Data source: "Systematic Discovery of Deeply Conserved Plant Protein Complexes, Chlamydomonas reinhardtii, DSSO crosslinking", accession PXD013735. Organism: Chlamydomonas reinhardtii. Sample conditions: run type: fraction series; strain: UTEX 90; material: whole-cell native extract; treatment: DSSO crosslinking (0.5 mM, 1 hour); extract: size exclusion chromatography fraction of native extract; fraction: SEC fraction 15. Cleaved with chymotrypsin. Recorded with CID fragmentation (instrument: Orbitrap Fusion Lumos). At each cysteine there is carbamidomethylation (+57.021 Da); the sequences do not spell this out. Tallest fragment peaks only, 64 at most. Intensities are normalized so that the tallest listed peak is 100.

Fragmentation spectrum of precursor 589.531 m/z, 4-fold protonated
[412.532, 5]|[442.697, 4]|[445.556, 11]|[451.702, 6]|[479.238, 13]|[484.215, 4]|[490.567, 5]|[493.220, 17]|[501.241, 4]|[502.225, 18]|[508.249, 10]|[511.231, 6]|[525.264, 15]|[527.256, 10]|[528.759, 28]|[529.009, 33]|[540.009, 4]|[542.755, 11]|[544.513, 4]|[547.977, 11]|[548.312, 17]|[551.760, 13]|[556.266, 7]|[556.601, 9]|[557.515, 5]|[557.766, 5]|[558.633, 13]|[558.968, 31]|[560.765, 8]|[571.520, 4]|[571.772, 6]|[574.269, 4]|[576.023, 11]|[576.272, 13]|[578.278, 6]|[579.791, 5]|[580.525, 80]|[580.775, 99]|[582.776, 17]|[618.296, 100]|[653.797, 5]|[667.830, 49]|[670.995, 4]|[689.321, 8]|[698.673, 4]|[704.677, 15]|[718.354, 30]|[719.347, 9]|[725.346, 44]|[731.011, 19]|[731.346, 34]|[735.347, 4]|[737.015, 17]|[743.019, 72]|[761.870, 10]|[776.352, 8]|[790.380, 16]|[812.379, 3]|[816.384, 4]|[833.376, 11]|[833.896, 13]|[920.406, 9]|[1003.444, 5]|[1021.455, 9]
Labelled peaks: y10^3 412.532, y11^3 445.556, b10-H2O^2 451.702, y12^3 479.238, b5-NH3 484.215, b5 501.241, b11-H2O^2 502.225, y13^3 508.249, b11^2 511.231, y8^2 525.264, y14^3 527.256, y19^4 528.759, y19^4 iso1 529.009, b12-H2O^2 551.760, y15^3 556.266, y15^3 iso1 556.601, y20^4 557.515, y20^4 iso1 557.766, b12^2 560.765, y9-NH3^2 574.269, y9^2 582.776, y10^2 618.296, b14^2 653.797, y11^2 667.830, y18^3 670.995, b7 689.321, y19^3 704.677, y12^2 718.354, b21^3 725.346, y20^3 743.019, y13^2 761.870, b8 776.352, y14^2 790.380, b9 833.376, y15^2 833.896, b10 920.406, b11-H2O 1003.444, b11 1021.455
Best candidate: GADTRSTSGSTVADKNCSKIHY (99%)
Mods: only the fixed ones | Calculated mass: 2354.0921 Da | Cleavages seen: 13 of 21 | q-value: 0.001 | Species: Chlamydomonas reinhardtii